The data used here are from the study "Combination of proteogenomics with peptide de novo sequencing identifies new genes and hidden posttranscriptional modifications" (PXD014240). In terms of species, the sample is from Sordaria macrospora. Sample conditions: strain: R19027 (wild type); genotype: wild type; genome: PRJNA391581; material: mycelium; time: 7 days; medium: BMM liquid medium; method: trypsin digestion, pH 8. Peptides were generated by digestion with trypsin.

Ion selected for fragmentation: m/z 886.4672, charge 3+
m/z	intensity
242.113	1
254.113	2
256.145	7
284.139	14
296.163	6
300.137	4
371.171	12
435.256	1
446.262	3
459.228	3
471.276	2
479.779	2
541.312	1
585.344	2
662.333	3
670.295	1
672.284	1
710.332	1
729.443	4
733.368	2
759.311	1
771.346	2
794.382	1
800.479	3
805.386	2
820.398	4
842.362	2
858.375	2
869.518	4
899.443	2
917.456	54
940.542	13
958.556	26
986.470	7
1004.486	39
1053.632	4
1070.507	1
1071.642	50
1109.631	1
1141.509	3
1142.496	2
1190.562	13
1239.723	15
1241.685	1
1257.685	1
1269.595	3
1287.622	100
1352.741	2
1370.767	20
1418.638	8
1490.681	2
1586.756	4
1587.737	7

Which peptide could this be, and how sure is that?
KLSISSIASALPAMPWSPSATDEAVK
How sure: 99%

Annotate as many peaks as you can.
256.15 [internal PW-CO], 284.14 [internal PW], 300.14 [internal PAM], 371.17 [internal PWS], 435.26 [b9-H2O²⁺], 446.26 [y4], 459.23 [y9²⁺], 471.28 [b10-NH3²⁺], 479.78 [b10²⁺], 662.33 [y6], 670.30 [internal PAMPWS], 729.44 [b7], 733.37 [y7], 800.48 [b8], 820.40 [y8], 869.52 [b9-H2O], 899.44 [y9-H2O], 917.46 [y9], 940.54 [b10-H2O], 958.56 [b10], 986.47 [y10-H2O], 1004.49 [y10], 1053.63 [b11-H2O], 1071.64 [b11], 1190.56 [y11], 1239.72 [b13], 1269.60 [y12-H2O], 1287.62 [y12], 1352.74 [b14-H2O], 1370.77 [b14], 1418.64 [y13], 1586.76 [y15]

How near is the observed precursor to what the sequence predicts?
The calculated m/z is 886.4667, so the error is +0.6 ppm.

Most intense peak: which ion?
m/z: 1287.622 | Ion: y12 | Description: the last 12 residues (PWSPSATDEAVK), charge 1+